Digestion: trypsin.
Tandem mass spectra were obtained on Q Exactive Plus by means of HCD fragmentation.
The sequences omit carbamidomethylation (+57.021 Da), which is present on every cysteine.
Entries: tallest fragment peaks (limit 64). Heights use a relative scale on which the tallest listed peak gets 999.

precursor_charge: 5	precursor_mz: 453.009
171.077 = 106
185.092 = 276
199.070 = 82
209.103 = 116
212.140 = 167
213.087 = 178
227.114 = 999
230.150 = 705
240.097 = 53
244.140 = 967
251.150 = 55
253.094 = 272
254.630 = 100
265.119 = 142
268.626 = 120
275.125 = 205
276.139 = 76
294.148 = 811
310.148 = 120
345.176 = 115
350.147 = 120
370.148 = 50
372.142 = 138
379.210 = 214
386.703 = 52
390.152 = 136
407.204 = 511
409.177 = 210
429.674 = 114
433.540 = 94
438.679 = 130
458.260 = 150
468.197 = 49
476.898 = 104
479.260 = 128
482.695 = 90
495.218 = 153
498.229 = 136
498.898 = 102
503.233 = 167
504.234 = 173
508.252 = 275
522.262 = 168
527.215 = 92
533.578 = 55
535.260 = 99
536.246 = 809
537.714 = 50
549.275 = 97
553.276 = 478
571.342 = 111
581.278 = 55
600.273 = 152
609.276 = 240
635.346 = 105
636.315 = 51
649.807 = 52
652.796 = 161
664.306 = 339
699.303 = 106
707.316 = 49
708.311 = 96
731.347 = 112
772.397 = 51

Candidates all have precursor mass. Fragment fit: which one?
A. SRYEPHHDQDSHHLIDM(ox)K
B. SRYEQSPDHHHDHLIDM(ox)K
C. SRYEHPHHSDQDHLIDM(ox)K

SRYEQSPDHHHDHLIDM(ox)K, option B. How many b and y ions does each candidate match? 10 for A, 16 for B and 12 for C.

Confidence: 99%
Ions assigned: 185.09 int SP, 213.09 int PD, 227.11 b2-NH3, 230.15 y2-CH4SO, 244.14 b2, 251.15 int HL, 253.09 int DH, 268.63 b4^2, 275.13 int HH, 276.14 y2-H2O, 294.15 y2, 345.18 y3-CH4SO, 350.15 int PDH, 379.21 a3, 386.70 y6^2, 390.15 int DHH, 407.20 b3, 409.18 y3, 433.54 y10^3, 458.26 y4-CH4SO, 479.26 int DHLI, 503.23 int HDHL, 504.23 y12^3, 508.25 a4, 522.26 y4, 527.22 int DHHH, 536.25 b4, 549.28 y9-CH4SO^2, 571.34 y5-CH4SO, 581.28 y9^2, 635.35 y5, 649.81 y10^2, 664.31 b5, 707.32 y11^2, 772.40 y6